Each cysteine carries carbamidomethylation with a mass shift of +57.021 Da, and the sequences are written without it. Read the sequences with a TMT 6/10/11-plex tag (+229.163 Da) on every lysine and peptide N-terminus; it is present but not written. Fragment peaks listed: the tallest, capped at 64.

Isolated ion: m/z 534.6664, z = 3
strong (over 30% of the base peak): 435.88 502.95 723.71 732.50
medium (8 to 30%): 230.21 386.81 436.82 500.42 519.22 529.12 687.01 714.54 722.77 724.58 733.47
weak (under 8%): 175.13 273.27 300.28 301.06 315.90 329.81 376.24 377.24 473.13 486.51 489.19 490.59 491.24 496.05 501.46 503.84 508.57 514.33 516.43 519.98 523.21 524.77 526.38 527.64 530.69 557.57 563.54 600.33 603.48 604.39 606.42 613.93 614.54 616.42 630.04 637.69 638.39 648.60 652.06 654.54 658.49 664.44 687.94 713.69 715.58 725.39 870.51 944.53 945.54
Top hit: KADPENIK
Posterior probability: 95%
Lower-ranked matches: n/a
Elemental formula: C63[13C]12H127N14[15N]3O20 | Precursor error: +1.0 ppm | Cleavages seen: 4 of 7 | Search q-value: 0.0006 | Source protein: Telomere-associated protein RIF1 (RIF1, Q5UIP0) | Protein positions: 1505-1512 | Precursor neutral mass: 1600.977 Da | Stretches of unproven order: K1-A2, D3-P4, N6-I7
Fragment assignments: y(1) 376.24 | y(1) 13C 377.24 | b(4)^2 435.88 | b(5)^2 500.42 | prec-H2O^3 529.12 | y(3) 603.48 | b(7)^2 613.93 | b(2) 658.49 | y(4)-H2O 714.54 | y(4)-H2O 13C 715.58 | y(4) 732.50 | y(4) 13C 733.47 | y(6) 944.53 | y(6) 13C 945.54

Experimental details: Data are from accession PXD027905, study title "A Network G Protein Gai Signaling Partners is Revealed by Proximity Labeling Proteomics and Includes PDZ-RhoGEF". Material from Homo sapiens was analysed. For digestion, trypsin was used. How were the spectra acquired? On Orbitrap Fusion, using CID. The fragment scans are low resolution (about ±0.5 m/z).